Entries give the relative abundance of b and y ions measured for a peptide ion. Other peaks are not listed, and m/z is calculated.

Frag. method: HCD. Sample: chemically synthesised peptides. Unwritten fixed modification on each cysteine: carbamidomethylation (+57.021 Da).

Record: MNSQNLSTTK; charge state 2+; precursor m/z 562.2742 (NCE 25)
(147.113 0.07) = y1
(246.091 0.56) = b2
(248.160 0.10) = y2
(333.123 0.13) = b3
(349.208 0.12) = y3
(396.217 0.01) = y7++
(436.240 0.31) = y4
(439.733 0.08) = y8++
(461.181 0.03) = b4
(496.754 0.14) = y9++
(549.324 0.15) = y5
(575.224 0.02) = b5
(663.367 0.32) = y6
(688.308 0.04) = b6
(775.340 0.01) = b7
(791.426 0.18) = y7
(876.388 0.01) = b8
(878.458 1.00) = y8
(977.436 0.01) = b9
(992.501 0.37) = y9

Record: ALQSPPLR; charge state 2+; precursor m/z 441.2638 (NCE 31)
(175.119 0.16) = y1
(185.128 0.24) = b2
(241.658 0.28) = y4++
(288.203 0.04) = y2
(313.187 0.07) = b3
(349.203 0.01) = y6++
(385.256 0.23) = y3
(400.219 0.02) = b4
(482.309 0.81) = y4
(569.341 1.00) = y5
(697.399 0.72) = y6
(810.483 0.01) = y7

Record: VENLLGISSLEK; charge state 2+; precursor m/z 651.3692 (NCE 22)
(147.113 0.05) = y1
(229.118 0.25) = b2
(276.155 0.07) = y2
(343.161 0.23) = b3
(389.239 0.03) = y3
(456.245 0.32) = b4
(476.271 0.08) = y4
(537.314 0.05) = y10++
(563.304 0.31) = y5
(569.329 0.32) = b5
(601.835 0.02) = y11++
(626.351 0.05) = b6
(676.388 0.11) = y6
(733.409 1.00) = y7
(739.435 0.06) = b7
(826.467 0.02) = b8
(846.493 0.50) = y8
(913.499 0.01) = b9
(959.577 0.09) = y9
(1026.583 0.01) = b10
(1073.620 0.25) = y10
(1155.626 0.02) = b11
(1202.663 0.02) = y11

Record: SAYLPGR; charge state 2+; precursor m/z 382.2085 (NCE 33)
(159.076 0.18) = b2
(175.119 0.21) = y1
(221.642 0.01) = y4++
(232.140 0.03) = y2
(303.174 0.01) = y5++
(322.140 0.15) = b3
(329.193 1.00) = y3
(442.277 0.41) = y4
(605.341 0.62) = y5
(676.378 0.04) = y6

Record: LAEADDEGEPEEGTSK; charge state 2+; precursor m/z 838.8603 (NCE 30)
(147.113 0.02) = y1
(185.128 0.36) = b2
(234.145 0.06) = y2
(314.171 0.26) = b3
(335.193 0.03) = y3
(385.208 0.09) = b4
(392.214 0.18) = y4
(500.235 0.08) = b5
(521.257 0.14) = y5
(615.262 0.07) = b6
(650.299 0.03) = y6
(744.305 0.04) = b7
(746.800 0.04) = y14++
(747.352 1.00) = y7
(782.318 0.03) = y15++
(801.326 0.03) = b8
(876.395 0.08) = y8
(930.369 0.08) = b9
(933.416 0.45) = y9
(1062.459 0.17) = y10
(1177.485 0.19) = y11
(1285.507 0.01) = b12
(1292.512 0.31) = y12
(1363.550 0.27) = y13
(1492.592 0.11) = y14
(1563.629 0.03) = y15

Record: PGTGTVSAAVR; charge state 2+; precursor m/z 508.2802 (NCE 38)
(155.081 0.52) = b2
(175.119 0.27) = y1
(256.129 0.17) = b3
(274.187 0.04) = y2
(313.151 0.05) = b4
(345.224 0.08) = y3
(416.262 0.13) = y4
(503.294 0.64) = y5
(602.362 0.41) = y6
(703.410 0.28) = y7
(760.431 0.54) = y8
(861.479 0.47) = y9
(918.500 1.00) = y10

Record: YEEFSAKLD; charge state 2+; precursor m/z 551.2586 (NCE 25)
(134.045 0.06) = y1
(247.129 0.10) = y2
(267.150 0.01) = y5++
(293.113 1.00) = b2
(340.684 0.01) = y6++
(375.224 0.12) = y3
(405.206 0.02) = y7++
(422.156 0.32) = b3
(428.198 0.02) = b7++
(446.261 0.12) = y4
(469.727 0.02) = y8++
(484.740 0.06) = b8++
(533.293 0.34) = y5
(569.224 0.06) = b4
(656.256 0.02) = b5
(680.361 0.41) = y6
(727.293 0.04) = b6
(809.404 0.85) = y7
(855.388 0.06) = b7
(938.447 0.16) = y8
(968.472 0.04) = b8

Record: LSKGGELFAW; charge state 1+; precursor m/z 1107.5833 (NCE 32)
(205.097 0.14) = y1
(276.134 0.11) = y2
(329.218 0.09) = b3
(386.240 0.13) = b4
(423.203 0.07) = y3
(443.261 0.14) = b5
(536.287 0.10) = y4
(572.304 1.00) = b6
(685.388 0.63) = b7
(832.456 0.74) = b8
(903.493 0.67) = b9
(907.467 0.44) = y8
(994.499 0.11) = y9

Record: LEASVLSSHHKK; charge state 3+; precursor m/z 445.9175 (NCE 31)
(147.113 0.12) = y1
(243.134 0.42) = b2
(275.208 0.07) = y2
(314.171 0.04) = b3
(318.682 0.02) = y5++
(362.198 0.05) = y6++
(401.203 0.01) = b4
(412.267 0.11) = y3
(418.741 0.15) = y7++
(468.275 0.15) = y8++
(500.271 0.01) = b5
(511.791 0.27) = y9++
(547.309 1.00) = y10++
(549.326 0.06) = y4
(611.831 0.45) = y11++
(636.358 0.08) = y5
(723.390 0.38) = y6
(836.474 0.29) = y7
(935.542 0.06) = y8
(1022.574 0.04) = y9

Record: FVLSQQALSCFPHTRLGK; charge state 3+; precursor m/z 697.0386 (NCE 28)
(147.113 0.07) = y1
(204.134 0.02) = y2
(247.144 0.47) = b2
(317.218 0.03) = y3
(360.228 0.08) = b3
(447.260 0.02) = b4
(473.319 0.02) = y4
(558.293 0.04) = y9++
(574.367 0.05) = y5
(601.809 0.15) = y10++
(658.351 0.16) = y11++
(693.869 0.28) = y12++
(757.898 0.25) = y13++
(808.479 0.23) = y7
(821.928 0.17) = y14++
(865.444 0.80) = y15++
(921.986 1.00) = y16++
(955.547 0.04) = y8
(971.520 0.06) = y17++
(972.001 0.06) = b17++
(1115.578 0.07) = y9
(1202.610 0.10) = y10
(1315.694 0.04) = y11
(1386.731 0.04) = y12

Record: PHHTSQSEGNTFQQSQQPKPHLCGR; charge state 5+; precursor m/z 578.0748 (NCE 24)
(235.119 0.04) = b2
(253.131 0.03) = y4++
(280.632 0.05) = b5++
(322.176 0.04) = y8+++
(344.662 0.20) = b6++
(370.187 0.03) = y6++
(372.178 0.04) = b3
(388.178 0.10) = b7++
(392.839 0.08) = b11+++
(407.549 0.02) = y10+++
(436.559 0.08) = y11+++
(441.862 0.09) = b12+++
(452.699 0.31) = b8++
(473.226 0.06) = b4
(479.246 0.08) = y12+++
(481.210 0.13) = b9++
(482.761 0.30) = y8++
(484.548 0.06) = b13+++
(505.255 0.06) = y4
(521.932 0.25) = y13+++
(527.234 0.07) = b14+++
(538.231 0.24) = b10++
(546.790 0.09) = y9++
(556.245 0.11) = b15+++
(560.258 0.12) = b5
(570.955 0.30) = y14+++
(588.755 1.00) = b11++
(604.637 0.21) = y15+++
(610.819 0.19) = y10++
(642.651 0.07) = y16+++
(654.336 0.50) = y11++
(661.659 0.28) = y17+++
(688.316 0.08) = b6
(704.673 0.08) = y18+++
(718.365 0.47) = y12++
(726.319 0.18) = b13++
(733.684 0.17) = y19+++
(739.367 0.09) = y6
(776.370 0.04) = y20+++
(782.394 0.43) = y13++
(855.928 0.05) = y14++

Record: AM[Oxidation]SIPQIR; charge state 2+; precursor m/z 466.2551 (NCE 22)
(175.119 0.03) = y1
(219.080 0.33) = b2
(257.161 0.02) = y4++
(288.203 0.02) = y2
(306.112 0.11) = b3
(416.262 0.01) = y3
(419.196 0.10) = b4
(430.737 0.09) = y7++
(513.314 1.00) = y4
(626.398 0.09) = y5
(713.430 0.80) = y6
(757.391 0.01) = b7

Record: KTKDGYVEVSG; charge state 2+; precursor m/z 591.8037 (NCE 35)
(163.071 1.00) = y2
(230.150 0.08) = b2
(262.140 0.15) = y3
(347.182 0.05) = b6++
(358.245 0.06) = b3
(391.182 0.03) = y4
(396.716 0.12) = b7++
(461.237 0.36) = b8++
(473.272 0.06) = b4
(510.772 0.23) = b9++
(530.293 0.03) = b5
(554.288 0.08) = b10++
(693.357 0.22) = b6
(792.425 0.44) = b7
(921.468 0.95) = b8
(953.457 0.03) = y9
(1020.536 0.33) = b9
(1054.505 0.03) = y10